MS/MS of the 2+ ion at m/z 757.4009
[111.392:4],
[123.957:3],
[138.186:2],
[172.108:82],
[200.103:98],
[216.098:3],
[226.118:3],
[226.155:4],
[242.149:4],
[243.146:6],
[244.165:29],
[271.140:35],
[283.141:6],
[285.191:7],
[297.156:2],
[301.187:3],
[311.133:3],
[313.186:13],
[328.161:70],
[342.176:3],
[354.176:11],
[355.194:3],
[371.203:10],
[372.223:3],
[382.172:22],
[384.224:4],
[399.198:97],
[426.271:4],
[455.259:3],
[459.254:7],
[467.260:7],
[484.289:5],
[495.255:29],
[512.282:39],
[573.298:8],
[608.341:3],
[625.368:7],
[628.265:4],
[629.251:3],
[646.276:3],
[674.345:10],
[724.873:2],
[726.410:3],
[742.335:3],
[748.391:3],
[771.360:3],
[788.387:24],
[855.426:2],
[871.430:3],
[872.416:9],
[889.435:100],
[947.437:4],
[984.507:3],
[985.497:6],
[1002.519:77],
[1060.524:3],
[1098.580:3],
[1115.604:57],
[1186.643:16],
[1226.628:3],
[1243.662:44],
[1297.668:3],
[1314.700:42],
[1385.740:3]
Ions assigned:
m/z 244.165: y_2
m/z 372.223: y_3
m/z 459.254: y_4
m/z 573.298: y_5
m/z 674.345: y_6
m/z 788.387: y_7
m/z 889.435: y_8
m/z 1002.519: y_9
m/z 1115.604: y_10
m/z 1186.643: y_11
m/z 1243.662: y_12
m/z 1314.700: y_13
m/z 1385.740: y_14
m/z 200.103: b_2
m/z 271.140: b_3
m/z 328.161: b_4
m/z 399.198: b_5
m/z 512.282: b_6
m/z 625.368: b_7
m/z 726.410: b_8
m/z 226.155: y_2-H2O
m/z 355.194: y_3-NH3
m/z 771.360: y_7-NH3
m/z 871.430: y_8-H2O
m/z 872.416: y_8-NH3
m/z 984.507: y_9-H2O
m/z 985.497: y_9-NH3
m/z 1098.580: y_10-NH3
m/z 1226.628: y_12-NH3
m/z 1297.668: y_13-NH3
m/z 172.108: a_2
m/z 243.146: a_3
m/z 371.203: a_5
m/z 484.289: a_6
m/z 748.391: p-H2O^2
m/z 216.098: internal-TN
m/z 226.118: internal-QP
m/z 242.149: internal-GAL
m/z 313.186: internal-AGAL
Rank 1: (+57.02)-AAAGALITNTNSQPK (favoured)

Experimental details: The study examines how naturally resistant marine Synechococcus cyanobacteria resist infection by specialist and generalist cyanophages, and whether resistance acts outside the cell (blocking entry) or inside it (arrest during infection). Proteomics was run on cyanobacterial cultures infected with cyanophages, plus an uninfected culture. The peptides result from digestion with trypsin. Measured on Q Exactive (HCD).